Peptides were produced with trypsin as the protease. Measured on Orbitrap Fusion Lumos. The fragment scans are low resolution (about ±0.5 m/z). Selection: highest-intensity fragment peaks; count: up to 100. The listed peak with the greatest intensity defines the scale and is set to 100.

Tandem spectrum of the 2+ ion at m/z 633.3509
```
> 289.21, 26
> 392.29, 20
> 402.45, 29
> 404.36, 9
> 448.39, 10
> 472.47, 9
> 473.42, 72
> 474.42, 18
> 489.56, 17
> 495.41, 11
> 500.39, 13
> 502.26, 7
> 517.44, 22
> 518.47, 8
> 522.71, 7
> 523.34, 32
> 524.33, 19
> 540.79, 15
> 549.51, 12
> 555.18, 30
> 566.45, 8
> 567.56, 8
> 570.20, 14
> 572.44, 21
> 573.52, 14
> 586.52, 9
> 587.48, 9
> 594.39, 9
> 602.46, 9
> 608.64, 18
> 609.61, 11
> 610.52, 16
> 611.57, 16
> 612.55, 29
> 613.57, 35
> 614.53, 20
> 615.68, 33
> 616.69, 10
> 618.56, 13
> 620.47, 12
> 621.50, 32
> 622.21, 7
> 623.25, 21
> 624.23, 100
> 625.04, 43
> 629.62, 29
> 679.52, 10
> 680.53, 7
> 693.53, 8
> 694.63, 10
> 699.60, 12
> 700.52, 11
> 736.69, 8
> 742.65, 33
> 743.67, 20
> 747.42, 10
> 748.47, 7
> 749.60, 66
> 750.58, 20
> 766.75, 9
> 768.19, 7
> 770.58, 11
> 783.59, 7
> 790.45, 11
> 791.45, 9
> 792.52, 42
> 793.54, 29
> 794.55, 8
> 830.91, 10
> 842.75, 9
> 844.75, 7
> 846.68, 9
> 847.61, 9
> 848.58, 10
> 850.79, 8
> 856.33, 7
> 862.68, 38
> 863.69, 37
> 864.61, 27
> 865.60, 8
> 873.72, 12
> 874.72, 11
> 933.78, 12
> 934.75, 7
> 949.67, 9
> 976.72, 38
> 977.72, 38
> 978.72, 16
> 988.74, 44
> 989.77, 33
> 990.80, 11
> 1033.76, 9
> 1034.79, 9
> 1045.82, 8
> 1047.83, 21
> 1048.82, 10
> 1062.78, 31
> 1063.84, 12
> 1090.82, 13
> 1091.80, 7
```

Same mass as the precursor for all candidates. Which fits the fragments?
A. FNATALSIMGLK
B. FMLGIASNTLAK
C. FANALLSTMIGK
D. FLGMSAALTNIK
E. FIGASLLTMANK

C (FANALLSTMIGK). b and y ions matched to peaks: 4 for A, 3 for B, 11 for C, 2 for D and 3 for E.

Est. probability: 99%
Assignments:
448.39 y4
549.51 y5
749.60 y7
862.68 y8
933.78 y9
1047.83 y10
404.36 b4
517.44 b5
949.67 b9
1062.78 b10
844.75 y8-H2O
500.39 b5-NH3
612.55 b6-H2O
699.60 b7-H2O
1045.82 b10-NH3
624.23 precursor-H2O 2+
518.47 b5 13C
750.58 y7 13C
934.75 y9 13C
1048.82 y10 13C
1063.84 b10 13C